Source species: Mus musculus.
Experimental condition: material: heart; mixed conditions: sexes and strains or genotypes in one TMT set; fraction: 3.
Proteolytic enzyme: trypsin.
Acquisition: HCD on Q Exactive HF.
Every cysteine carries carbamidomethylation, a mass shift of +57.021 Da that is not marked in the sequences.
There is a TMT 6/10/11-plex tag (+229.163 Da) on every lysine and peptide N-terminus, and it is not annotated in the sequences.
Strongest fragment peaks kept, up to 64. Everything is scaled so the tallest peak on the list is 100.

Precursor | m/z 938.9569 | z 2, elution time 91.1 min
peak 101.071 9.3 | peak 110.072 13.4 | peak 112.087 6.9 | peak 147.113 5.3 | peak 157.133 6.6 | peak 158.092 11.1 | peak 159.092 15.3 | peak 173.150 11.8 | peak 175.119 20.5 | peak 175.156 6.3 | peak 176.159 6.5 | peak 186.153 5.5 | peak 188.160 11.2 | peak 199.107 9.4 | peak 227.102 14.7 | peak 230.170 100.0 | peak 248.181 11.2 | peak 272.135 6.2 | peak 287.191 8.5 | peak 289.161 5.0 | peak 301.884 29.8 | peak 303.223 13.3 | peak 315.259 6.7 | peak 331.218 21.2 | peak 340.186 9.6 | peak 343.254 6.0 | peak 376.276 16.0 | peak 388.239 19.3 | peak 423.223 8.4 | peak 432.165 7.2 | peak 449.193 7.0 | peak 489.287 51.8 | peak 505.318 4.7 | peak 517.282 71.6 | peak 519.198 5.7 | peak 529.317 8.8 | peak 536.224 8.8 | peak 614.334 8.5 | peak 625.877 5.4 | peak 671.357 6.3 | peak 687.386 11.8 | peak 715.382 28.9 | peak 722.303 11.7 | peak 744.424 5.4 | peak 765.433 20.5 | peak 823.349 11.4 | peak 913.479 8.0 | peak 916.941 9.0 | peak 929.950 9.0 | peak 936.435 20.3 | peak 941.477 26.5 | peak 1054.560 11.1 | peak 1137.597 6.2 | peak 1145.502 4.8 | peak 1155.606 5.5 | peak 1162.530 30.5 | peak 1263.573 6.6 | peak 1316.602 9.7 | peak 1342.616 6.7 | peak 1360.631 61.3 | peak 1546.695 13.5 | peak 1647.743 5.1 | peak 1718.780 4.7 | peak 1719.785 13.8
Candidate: TGEPTPEITWSCGGR
P(correct): 99%
Modified residues: only the fixed ones
Molecular formula: C77[13C]4H126N21[15N]O27S
Precursor error: +0.2 ppm
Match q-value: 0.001
From protein: Titin (Ttn, A2ASS6)
Position in protein: 35142-35156
Organism: Mus musculus
Observed mass: 1875.899 Da
Peak assignments:
- 175.119: y1
- 289.161: y3
- 449.193: y4
- 536.224: y5
- 722.303: y6
- 823.349: y7
- 936.435: y8
- 1162.530: y10
- 1263.573: y11
- 1360.631: y12
- 1546.695: y14
- 331.218: b1
- 388.239: b2
- 517.282: b3
- 614.334: b4
- 715.382: b5
- 941.477: b7
- 1054.560: b8
- 1155.606: b9
- 158.092: y1-NH3
- 272.135: y3-NH3
- 432.165: y4-NH3
- 519.198: y5-NH3
- 1145.502: y10-NH3
- 1342.616: y12-H2O
- 1137.597: b9-H2O
- 303.223: a1
- 489.287: a3
- 687.386: a5
- 913.479: a7
- 929.950: prec-H2O 2+
- 199.107: internal-PT
- 227.102: internal-EP
- 340.186: internal-PEI
- 112.087: R-NH3 immonium
- 159.092: W immonium
- 230.170: cleaved tag